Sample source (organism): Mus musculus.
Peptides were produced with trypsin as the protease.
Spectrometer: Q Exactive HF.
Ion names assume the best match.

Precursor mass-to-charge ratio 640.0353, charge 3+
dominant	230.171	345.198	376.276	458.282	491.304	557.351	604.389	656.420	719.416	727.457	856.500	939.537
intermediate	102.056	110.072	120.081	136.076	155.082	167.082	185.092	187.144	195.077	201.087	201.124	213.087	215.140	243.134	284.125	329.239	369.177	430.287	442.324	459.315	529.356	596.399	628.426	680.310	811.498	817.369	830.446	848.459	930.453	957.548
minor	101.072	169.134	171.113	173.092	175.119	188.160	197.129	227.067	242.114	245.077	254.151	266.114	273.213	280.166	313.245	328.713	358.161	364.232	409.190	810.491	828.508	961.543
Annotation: 656.420: b4; 557.351: b3; 376.276: y1; 230.171: cleaved tag; 491.304: y2; 727.457: b5; 458.282: b2; 856.500: b6; 604.389: y3; 719.416: y4; 345.198: b1; 939.537: b7-H2O; 848.459: y5; 102.056: imm(E); 187.144: int. TL-CO; 430.287: a2; 215.140: int. TL; 529.356: a3; 201.087: int. AE; 957.548: b7; 830.446: y5-H2O; 628.426: a4; 243.134: int. LE; 358.161: int. LED; 245.077: int. ED; 173.092: int. AE-CO; 171.113: int. VA; 828.508: a6; 227.067: int. ED-H2O; 197.129: int. TL-H2O; 961.543: y6
Top candidate: (+229.16)-DIVVAETLEDLDK(+229.16)
ID confidence: high, 99%
Calculated mass: 1917.0712 Da | Error: +6.7 ppm | Matched intensity: 77% | Cleavages seen: 12 of 12 | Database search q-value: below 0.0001 | Species: Mus musculus | Residues the ladder does not order: none